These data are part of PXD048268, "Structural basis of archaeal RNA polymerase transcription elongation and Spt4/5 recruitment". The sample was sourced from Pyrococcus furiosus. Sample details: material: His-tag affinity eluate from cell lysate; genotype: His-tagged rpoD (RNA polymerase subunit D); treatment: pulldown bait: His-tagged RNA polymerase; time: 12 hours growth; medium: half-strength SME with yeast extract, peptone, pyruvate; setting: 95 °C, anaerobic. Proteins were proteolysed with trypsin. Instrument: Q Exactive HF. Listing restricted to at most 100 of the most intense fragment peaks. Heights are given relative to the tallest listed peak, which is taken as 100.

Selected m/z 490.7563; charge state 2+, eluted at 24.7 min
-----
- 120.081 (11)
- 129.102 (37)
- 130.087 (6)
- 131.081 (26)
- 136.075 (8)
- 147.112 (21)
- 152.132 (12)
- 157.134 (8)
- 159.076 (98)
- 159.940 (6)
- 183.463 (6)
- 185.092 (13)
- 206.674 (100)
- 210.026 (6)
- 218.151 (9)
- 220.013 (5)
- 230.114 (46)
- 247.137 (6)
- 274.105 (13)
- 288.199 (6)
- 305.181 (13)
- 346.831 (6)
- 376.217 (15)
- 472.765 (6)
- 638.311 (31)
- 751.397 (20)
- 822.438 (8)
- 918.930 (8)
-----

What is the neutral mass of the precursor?
Take the m/z, subtract 1.00728, multiply what remains by 2, and you get 979.498 Da.

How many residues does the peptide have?
The peptide has 10 residues.

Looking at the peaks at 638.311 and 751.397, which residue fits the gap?
The peaks are 113.086 apart, matching leucine or isoleucine (L/I) with residue mass 113.084.

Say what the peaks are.
imm F = 120.081, y1-H2O = 129.102, y1-NH3 = 130.087, a2 = 131.081, y1 = 147.112, b2 = 159.076, y2 = 218.151, b3 = 230.114, int(DAS) = 274.105, y3 = 305.181, y4 = 376.217, y6 = 638.311, y7 = 751.397, y8 = 822.438

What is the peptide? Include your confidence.
1. TGALFDASAK (99%)

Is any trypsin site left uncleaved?
Missed cleavages: none.

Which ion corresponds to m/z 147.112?
Peak m/z 147.112 -> y1: the last residue (K), charge 1+.

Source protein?
Polyprenyl synthetase family protein (PFDSM3638_05520, A0A5C0XR70), residues 176 to 185.

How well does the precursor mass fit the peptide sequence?
Calc. m/z 490.7560, error +0.6 ppm.